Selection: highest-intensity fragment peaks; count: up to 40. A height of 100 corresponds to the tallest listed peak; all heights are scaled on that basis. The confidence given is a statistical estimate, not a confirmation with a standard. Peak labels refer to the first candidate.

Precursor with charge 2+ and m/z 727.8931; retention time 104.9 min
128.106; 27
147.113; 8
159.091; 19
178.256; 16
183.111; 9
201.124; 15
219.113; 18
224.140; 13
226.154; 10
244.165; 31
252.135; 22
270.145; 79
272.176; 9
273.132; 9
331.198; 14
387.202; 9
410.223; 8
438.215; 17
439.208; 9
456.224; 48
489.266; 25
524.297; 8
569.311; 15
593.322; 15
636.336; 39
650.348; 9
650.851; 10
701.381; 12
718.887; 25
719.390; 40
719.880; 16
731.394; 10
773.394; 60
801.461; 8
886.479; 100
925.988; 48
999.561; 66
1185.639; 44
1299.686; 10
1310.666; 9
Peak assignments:
y1 +K	147.113
y2 +P	244.165
y3 +S	331.198
y5 +GT	489.266
y6 +F	636.336
y7 +H	773.394
y7++	387.202
y8 +L	886.479
y9 +I	999.561
y10 +W	1185.639
y10++	593.322
y11 +N	1299.686
y11++	650.348
b2 +[+42.0106]-LN	270.145
b3 +W	456.224
b4 +I	569.311
y2-H2O	226.154
b2-H2O	252.135
b3-H2O	438.215
a1	128.106
parent-H2O++	718.887
immonium W	159.091
y11++ isotope	650.851
parent-H2O++ isotope	719.390
Best hit: [+42.0106]-LNWILHFGTSPK
Chance of being right: 85%
Modifications: acetylation on the N-terminus; Mass error: -0.1 ppm; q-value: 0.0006; Residues the ladder does not order: G8-T9

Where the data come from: Experimental condition: organism: Saccharomyces cerevisiae. Peptides were generated by digestion with trypsin. Precursor fragmentation: HCD.